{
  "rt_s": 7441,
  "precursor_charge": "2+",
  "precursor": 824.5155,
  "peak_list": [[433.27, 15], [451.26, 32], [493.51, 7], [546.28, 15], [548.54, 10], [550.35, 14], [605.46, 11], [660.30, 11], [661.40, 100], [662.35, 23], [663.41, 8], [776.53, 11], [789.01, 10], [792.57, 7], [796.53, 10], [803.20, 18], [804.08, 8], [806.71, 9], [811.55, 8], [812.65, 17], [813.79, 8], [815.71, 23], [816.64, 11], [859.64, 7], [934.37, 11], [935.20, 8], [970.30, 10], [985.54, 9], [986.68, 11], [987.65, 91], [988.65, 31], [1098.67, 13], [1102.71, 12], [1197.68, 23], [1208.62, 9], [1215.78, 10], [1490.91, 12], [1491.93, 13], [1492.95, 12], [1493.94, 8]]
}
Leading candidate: [+304.2071]-QLDPNLLVK[+304.2071]
Posterior probability: 0.99
Molecular formula: C63[13C]14H132N14[15N]4O20 | Share of listed intensity explained: 63% | Bonds covered: 7 of 8 | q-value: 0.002 | Protein match: Trinucleotide repeat-containing gene 6A protein (TNRC6A, Q8NDV7) | Residues: 1459-1467 | Taxon: Homo sapiens | Neutral mass: 1647.016 Da
Annotated peaks: b1 433.27 | y1 451.26 | b2 546.28 | y2 550.35 | b3 661.40 | b3 M+1 662.35 | y4 776.53 | prec-18^2 815.71 | b6 985.54 | y6 987.65 | y6 M+1 988.65 | b7 1098.67 | y7 1102.71 | b8 1197.68 | y8 1215.78

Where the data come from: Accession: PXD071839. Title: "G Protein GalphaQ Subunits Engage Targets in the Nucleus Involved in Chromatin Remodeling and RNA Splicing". Sampled organism(s): Homo sapiens. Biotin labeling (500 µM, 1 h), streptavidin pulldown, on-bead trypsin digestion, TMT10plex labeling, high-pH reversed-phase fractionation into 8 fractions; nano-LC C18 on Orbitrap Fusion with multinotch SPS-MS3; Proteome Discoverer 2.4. Sample conditions: strain: HEK293A; material: cells; extract: streptavidin pulldown of biotinylated proteins; multiplexed conditions: Galphaq(Q209L)-TurboID, Galphaq(wild type)-TurboID, TurboID-CaaX control. The proteins had been digested by trypsin. Peptides were fragmented with CID and the spectra were recorded on Orbitrap Fusion. Fragments were measured at unit resolution, so match them within 0.5 m/z.